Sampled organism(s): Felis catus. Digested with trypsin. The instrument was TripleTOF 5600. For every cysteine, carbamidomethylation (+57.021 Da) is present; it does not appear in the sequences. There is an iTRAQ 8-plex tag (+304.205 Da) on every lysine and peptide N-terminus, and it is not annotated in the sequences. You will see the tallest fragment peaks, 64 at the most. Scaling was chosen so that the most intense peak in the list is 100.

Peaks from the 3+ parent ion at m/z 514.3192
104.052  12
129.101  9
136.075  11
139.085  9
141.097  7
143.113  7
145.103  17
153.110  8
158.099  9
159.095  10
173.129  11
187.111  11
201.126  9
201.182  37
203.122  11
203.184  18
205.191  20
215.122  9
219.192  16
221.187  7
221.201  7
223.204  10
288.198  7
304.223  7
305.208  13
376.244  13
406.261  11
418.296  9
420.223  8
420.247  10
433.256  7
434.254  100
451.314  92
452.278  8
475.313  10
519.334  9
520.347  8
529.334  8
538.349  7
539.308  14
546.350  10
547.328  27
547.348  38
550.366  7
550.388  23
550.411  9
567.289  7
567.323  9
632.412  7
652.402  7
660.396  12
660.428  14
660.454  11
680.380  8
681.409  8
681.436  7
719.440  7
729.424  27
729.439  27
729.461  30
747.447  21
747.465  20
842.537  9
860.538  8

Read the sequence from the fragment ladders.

Precursor m/z = 514.3192, charge = 3+, neutral mass = 1539.936 Da.

The y-ion series, read from the C-terminus, with a start of 19.018 (water plus a proton):
y1 451.314: +432.296 = K(+304.21)
y2 550.388: +99.074 = V
y3 681.436: +131.048 = M
What is left from the last y ion to MH+: 859.51 = residues not identified by this step

Starting from a proton (1.007), the b series reads from the N-terminus:
b1 434.254: +433.247 = E with the terminal +304.21
b2 547.348: +113.094 = L/I
b3 660.428: +113.080 = L/I
b4 747.447: +87.019 = S
b5 860.538: +113.091 = L/I
Delta mass, final b ion to full peptide (MH+ minus water): 662.39 = residues not identified by this step

Spectrum assigned to EILSLMVK (calc. 1539.952 Da). Note that the steps do not separate L from I.

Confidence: near certain
Explained peaks: 451.314 y1 +K, 550.388 y2 +V, 681.436 y3 +M, 434.254 b1 +E, 547.348 b2 +I, 660.428 b3 +L, 747.447 b4 +S, 860.538 b5 +L, 529.334 b2-H2O, 729.439 b4-H2O, 842.537 b5-H2O, 406.261 a1, 104.052 imm(M)